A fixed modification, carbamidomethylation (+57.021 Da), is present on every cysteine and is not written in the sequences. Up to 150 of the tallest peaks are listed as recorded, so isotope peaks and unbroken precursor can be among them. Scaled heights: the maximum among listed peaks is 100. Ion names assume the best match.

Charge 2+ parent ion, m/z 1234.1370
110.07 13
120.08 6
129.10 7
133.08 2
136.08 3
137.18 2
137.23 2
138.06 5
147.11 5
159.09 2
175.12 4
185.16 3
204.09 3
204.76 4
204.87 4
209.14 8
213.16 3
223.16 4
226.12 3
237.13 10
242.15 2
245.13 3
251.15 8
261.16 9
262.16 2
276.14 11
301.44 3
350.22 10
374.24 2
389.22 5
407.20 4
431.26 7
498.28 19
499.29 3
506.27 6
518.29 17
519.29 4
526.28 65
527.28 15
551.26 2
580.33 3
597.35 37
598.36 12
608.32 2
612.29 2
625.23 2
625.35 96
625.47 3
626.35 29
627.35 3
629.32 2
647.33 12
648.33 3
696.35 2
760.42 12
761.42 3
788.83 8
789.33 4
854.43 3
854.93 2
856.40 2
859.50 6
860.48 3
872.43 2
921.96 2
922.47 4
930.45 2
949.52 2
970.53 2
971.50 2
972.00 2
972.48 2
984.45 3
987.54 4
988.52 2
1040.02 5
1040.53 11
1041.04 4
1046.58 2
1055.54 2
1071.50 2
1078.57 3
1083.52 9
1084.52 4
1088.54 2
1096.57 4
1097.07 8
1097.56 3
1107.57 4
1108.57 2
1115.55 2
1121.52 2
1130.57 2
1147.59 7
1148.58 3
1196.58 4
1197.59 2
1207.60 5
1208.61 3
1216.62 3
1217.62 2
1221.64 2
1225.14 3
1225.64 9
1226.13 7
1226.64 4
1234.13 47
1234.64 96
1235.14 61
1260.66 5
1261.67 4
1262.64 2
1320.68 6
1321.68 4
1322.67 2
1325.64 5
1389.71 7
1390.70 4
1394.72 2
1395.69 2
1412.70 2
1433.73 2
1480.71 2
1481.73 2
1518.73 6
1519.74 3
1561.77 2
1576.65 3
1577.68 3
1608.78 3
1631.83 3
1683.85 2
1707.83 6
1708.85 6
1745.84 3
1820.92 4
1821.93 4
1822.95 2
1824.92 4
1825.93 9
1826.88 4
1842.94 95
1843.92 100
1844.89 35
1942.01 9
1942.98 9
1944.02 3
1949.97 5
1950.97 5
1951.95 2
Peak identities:
immonium H	110.07
immonium F	120.08
y1-H2O	129.10
y1	147.11
internal VL-CO	185.16
internal HV-CO	209.14
internal VL	213.16
internal LH-CO	223.16
internal HV	237.13
internal QL	242.15
internal LH	251.15
y2	261.16
b2	276.14
internal LHV	350.22
y3	374.24
b3	389.22
y4	431.26
a4	498.28
a4 M+1	499.29
y5	518.29
y5 M+1	519.29
b4	526.28
b4 M+1	527.28
a5	597.35
a5 M+1	598.36
b5-NH3	608.32
b5	625.35
b5 M+1	626.35
y6-H2O	629.32
y6	647.33
y6 M+1	648.33
internal PNLEEL	696.35
y7	760.42
y7 M+1	761.42
b14++	854.43
b14++ M+1	854.93
y8	859.50
y16++	921.96
y16++ M+1	922.47
b8	949.52
y9-NH3	970.53
y17++	971.50
y17++ M+1	972.00
y9	987.54
y18++	1040.02
y18++ M+1	1040.53
y18++ M+2	1041.04
b9	1078.57
y19++	1096.57
y19++ M+1	1097.07
y10	1147.59
b10	1207.60
b10 M+1	1208.61
p-H2O++	1225.14
p-NH3++	1225.64
p++	1234.13
p++ M+1	1234.64
p++ M+2	1235.14
y11	1260.66
y11 M+1	1261.67
b11	1320.68
b11 M+1	1321.68
y12	1389.71
b12	1480.71
b12 M+1	1481.73
y13	1518.73
y13 M+1	1519.74
b13	1608.78
y14	1631.83
b14	1707.83
b14 M+1	1708.85
y15	1745.84
b15	1820.92
b15 M+1	1821.93
y16-H2O	1824.92
y16-NH3	1825.93
y16	1842.94
y17	1942.01
b16	1949.97
b16 M+1	1950.97
Proposed peptides:
  FQLHVPNLEELCQVLESGLNK [confident, 99%]
Mods: only the fixed ones | Formula: C109H175N29O34S | Theoretical neutral mass: 2466.2577 Da | Explained intensity: 73% | Precursor neutral mass: 2466.259 Da

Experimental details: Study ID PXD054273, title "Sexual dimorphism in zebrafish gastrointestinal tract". The sample derives from Danio rerio. The sample: material: gastrointestinal tract. Enzyme: trypsin. Acquired on Q Exactive HF with HCD.